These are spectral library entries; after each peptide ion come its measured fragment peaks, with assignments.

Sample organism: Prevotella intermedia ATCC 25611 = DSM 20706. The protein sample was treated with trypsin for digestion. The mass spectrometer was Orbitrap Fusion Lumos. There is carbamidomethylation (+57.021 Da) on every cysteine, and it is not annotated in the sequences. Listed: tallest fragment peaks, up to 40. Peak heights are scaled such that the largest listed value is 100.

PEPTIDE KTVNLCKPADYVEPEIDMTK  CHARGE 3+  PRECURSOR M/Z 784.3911
833.408 | 100 [y7]; 129.102 | 75 [y1-H2O]; 962.451 | 51 [y8]; 1508.702 | 29 [y13+i]; 284.124 | 27 [internal PAD];
1061.510 | 27 [y9]; 607.311 | 26 [y5]; 944.439 | 25 [y8-H2O]; 1507.695 | 24 [y13]; 202.107 | 23;
248.160 | 22 [y2]; 379.201 | 21 [y3]; 136.076 | 21 [immonium Y]; 455.214 | 19 [internal VEPE]; 494.227 | 18 [y4];
844.471 | 17 [b7]; 716.376 | 16 [b6]; 227.103 | 16 [internal EP]; 751.028 | 16; 289.134 | 16 [internal CK];
645.829 | 14 [b11^2]; 1224.580 | 13 [y10]; 749.853 | 13; 447.190 | 12 [internal PADY]; 147.113 | 12 [y1];
1112.042 | 12 [y19^2]; 405.178 | 12; 799.382 | 11; 866.427 | 11; 556.346 | 11 [b5];
1462.444 | 11; 428.251 | 11 [internal TVNL]; 752.891 | 11; 1004.498 | 10; 476.214 | 10 [y4-H2O];
631.835 | 10; 1012.991 | 10; 1275.700 | 10; 426.233 | 10 [b4-NH3]; 201.123 | 10 [internal TV]
Certainty: 0.99

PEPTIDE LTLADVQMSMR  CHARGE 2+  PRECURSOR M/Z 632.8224
937.421 | 100 [y8]; 866.384 | 75 [y7]; 1050.505 | 64 [y9]; 751.358 | 43 [y6]; 187.144 | 40 [a2];
652.290 | 37 [y5]; 215.139 | 36 [b2]; 310.212 | 28 [b3-H2O]; 197.128 | 21 [b2-H2O]; 385.255 | 17;
524.232 | 17 [y4]; 1151.551 | 15 [y10]; 175.119 | 11 [y1]; 300.155 | 11 [internal LAD]; 393.191 | 10 [y3];
345.123 | 9; 142.122 | 8; 157.133 | 7 [internal LA-CO]; 185.128 | 7 [internal LA]; 1015.502 | 7;
1173.568 | 6; 286.176 | 6 [internal TLA]; 746.398 | 5; 272.171 | 5; 169.133 | 5;
1161.537 | 5; 1086.536 | 4; 328.223 | 4 [b3]; 120.080 | 4; 152.107 | 4;
371.229 | 3; 635.264 | 3 [y5-NH3]; 880.949 | 3; 306.159 | 3 [y2]; 514.286 | 3 [b5];
959.982 | 3; 401.203 | 3 [internal TLAD]; 868.433 | 3; 411.233 | 3; 169.097 | 3
Certainty: 0.99

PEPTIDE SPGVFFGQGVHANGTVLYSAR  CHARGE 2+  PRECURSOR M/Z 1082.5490
1018.511 | 100; 986.561 | 72; 1188.609 | 68 [y11]; 1051.550 | 40 [y10]; 1529.776 | 38 [y15];
1344.698 | 30 [y13]; 980.516 | 24 [y9]; 1676.848 | 21 [y16]; 242.113 | 21 [b3]; 313.186 | 20 [a4];
1823.906 | 18 [y17]; 912.462 | 18 [y17^2]; 1074.038 | 17 [precursor-NH3^2]; 1332.671 | 16; 175.118 | 16 [y1];
341.182 | 15 [b4]; 1287.676 | 15 [y12]; 609.335 | 14 [y5]; 488.250 | 13 [b5]; 333.188 | 12 [y3];
1562.766 | 12; 496.251 | 11 [y4]; 838.928 | 11 [y16^2]; 866.472 | 10 [y8]; 178.247 | 10;
1017.511 | 9; 991.009 | 9; 1461.718 | 9; 1245.637 | 9; 129.102 | 9;
708.404 | 9 [y6]; 594.809 | 9 [y11^2]; 254.149 | 9 [internal PGV]; 1113.543 | 8 [b11]; 1039.034 | 8 [y20^2];
1472.755 | 8 [y14]; 391.218 | 8; 480.282 | 8; 767.217 | 8; 910.418 | 7
Certainty: 0.99